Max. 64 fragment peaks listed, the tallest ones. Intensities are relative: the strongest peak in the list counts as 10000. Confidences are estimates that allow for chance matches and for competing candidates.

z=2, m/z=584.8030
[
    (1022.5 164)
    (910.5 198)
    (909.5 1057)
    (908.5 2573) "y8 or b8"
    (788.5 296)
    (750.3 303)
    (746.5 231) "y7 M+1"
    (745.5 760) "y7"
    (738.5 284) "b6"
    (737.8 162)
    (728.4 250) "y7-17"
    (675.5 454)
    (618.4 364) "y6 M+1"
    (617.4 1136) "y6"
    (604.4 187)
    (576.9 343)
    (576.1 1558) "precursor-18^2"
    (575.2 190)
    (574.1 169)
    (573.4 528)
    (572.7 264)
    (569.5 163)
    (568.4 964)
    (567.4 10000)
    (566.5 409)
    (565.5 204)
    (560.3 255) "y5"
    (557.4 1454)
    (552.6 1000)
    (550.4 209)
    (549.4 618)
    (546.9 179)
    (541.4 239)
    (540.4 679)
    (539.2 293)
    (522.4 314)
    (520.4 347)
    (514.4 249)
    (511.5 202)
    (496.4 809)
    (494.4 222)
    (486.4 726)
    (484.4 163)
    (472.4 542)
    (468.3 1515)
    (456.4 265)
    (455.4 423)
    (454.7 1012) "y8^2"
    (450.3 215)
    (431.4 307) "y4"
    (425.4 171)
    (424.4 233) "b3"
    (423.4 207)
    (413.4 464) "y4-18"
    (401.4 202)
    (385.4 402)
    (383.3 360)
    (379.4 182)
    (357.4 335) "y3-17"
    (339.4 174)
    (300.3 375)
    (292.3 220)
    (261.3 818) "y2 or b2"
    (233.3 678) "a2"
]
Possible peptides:
1. FLYQGEGLNK - confident
Mods: none
Monoisotopic mass: 1167.5924 Da
Precursor error: -0.8 ppm
Intensity explained: 28%
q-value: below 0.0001
Order not shown by the fragments: F1-L2, G7-K10

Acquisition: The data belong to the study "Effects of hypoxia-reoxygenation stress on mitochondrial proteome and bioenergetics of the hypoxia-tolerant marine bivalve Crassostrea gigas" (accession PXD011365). The sample was sourced from Magallana gigas. The sample was digested using trypsin. Low-resolution MS/MS; allow 0.5 m/z on fragment masses.